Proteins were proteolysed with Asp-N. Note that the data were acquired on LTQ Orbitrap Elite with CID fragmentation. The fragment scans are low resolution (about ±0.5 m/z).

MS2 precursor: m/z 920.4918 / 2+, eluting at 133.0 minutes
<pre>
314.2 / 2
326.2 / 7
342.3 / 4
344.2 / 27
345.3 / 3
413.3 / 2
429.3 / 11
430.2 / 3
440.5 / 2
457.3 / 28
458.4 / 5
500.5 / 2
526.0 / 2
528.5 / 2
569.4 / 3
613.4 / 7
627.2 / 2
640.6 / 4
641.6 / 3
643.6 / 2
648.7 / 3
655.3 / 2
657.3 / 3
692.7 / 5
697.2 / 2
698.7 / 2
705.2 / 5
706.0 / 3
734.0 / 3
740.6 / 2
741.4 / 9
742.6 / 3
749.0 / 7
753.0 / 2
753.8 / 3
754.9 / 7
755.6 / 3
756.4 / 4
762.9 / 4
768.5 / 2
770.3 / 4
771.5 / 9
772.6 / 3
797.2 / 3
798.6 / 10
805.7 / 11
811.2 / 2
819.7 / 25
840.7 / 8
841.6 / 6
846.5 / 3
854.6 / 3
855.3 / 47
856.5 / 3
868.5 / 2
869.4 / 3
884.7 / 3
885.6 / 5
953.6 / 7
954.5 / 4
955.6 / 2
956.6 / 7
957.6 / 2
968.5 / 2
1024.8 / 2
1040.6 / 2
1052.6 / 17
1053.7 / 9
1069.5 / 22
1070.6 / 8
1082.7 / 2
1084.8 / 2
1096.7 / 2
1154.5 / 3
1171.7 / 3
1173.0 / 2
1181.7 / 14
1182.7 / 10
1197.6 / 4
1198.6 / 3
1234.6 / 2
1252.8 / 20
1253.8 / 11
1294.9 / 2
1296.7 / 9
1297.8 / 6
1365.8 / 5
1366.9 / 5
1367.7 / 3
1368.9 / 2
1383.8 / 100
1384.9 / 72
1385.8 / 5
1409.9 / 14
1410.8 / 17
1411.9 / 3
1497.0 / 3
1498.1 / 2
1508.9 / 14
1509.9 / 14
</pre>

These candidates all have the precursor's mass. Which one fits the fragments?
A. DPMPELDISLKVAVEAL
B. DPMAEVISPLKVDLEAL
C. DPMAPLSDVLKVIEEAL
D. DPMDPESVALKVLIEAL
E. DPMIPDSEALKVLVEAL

Select E (DPMIPDSEALKVLVEAL). Matched ions (b and y): 10 for A, 17 for B, 8 for C, 11 for D and 25 for E.

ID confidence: almost certain, 99%
Peak annotations: 314.2 -> y3-H2O, 326.2 -> b3-H2O, 344.2 -> b3, 413.3 -> y4-H2O, 429.3 -> a4, 457.3 -> b4, 458.4 -> b4 isotope, 749.0 -> y14++, 756.4 -> b7, 771.5 -> y7, 772.6 -> y7 isotope, 805.7 -> y15-H2O++, 819.7 -> b15++, 855.3 -> b16++, 884.7 -> y8, 885.6 -> b8, 956.6 -> b9, 957.6 -> b9 isotope, 1069.5 -> b10, 1070.6 -> b10 isotope, 1084.8 -> y10, 1171.7 -> y11, 1197.6 -> b11, 1198.6 -> b11 isotope, 1296.7 -> b12, 1297.8 -> b12 isotope, 1365.8 -> y13-H2O, 1366.9 -> y13-NH3, 1367.7 -> y13-NH3 isotope, 1383.8 -> y13, 1384.9 -> y13 isotope, 1409.9 -> b13, 1497.0 -> y14, 1498.1 -> y14 isotope, 1508.9 -> b14, 1509.9 -> b14 isotope